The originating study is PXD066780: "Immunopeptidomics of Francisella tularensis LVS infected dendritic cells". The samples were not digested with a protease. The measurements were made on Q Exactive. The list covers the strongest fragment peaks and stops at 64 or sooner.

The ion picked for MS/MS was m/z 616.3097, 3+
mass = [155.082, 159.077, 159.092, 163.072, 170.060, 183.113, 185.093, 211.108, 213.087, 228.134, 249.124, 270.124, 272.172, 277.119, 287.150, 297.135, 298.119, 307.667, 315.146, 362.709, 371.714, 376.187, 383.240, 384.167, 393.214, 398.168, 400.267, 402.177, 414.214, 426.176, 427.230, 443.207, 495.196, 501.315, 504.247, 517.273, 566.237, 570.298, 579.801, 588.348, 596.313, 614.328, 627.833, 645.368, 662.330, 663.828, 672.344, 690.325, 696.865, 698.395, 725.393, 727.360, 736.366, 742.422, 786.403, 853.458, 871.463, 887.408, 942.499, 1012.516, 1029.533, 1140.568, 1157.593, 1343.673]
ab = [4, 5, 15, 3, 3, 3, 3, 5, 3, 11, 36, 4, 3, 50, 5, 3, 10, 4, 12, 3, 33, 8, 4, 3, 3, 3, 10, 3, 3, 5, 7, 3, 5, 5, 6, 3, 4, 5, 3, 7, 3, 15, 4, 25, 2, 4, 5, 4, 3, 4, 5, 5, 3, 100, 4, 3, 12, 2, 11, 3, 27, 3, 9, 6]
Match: FEVQWQSAEPGSTPRK
Chance of being right: 0.99
Lower-ranked matches: none
Chemical formula: C82H123N23O26
Backbone bonds with an ion: 12 of 15
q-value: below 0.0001
Precursor neutral mass: 1845.907 Da
Fragment assignments: {"155.082": "int PG", "159.077": "int SA", "159.092": "imm W", "228.134": "int VQ", "249.124": "a2", "277.119": "b2", "287.150": "int QW-CO", "315.146": "int QW", "362.709": "y7-H2O^2", "371.714": "y7^2", "376.187": "b3", "383.240": "y3-NH3", "384.167": "int WQS-H2O", "400.267": "y3", "402.177": "int WQS", "414.214": "int VQW", "427.230": "y8-H2O^2", "443.207": "int QWQ", "501.315": "y4", "504.247": "b4", "570.298": "y11-H2O^2", "588.348": "y5", "596.313": "int PGSTPR", "645.368": "y6", "662.330": "a5", "663.828": "y12-NH3^2", "672.344": "y12^2", "690.325": "b5", "725.393": "y7-NH3", "727.360": "y13-H2O^2", "736.366": "y13^2", "742.422": "y7", "853.458": "y8-H2O", "871.463": "y8", "887.408": "b7-H2O", "942.499": "y9", "1012.516": "y10-NH3", "1029.533": "y10", "1140.568": "y11-NH3", "1157.593": "y11", "1343.673": "y12"}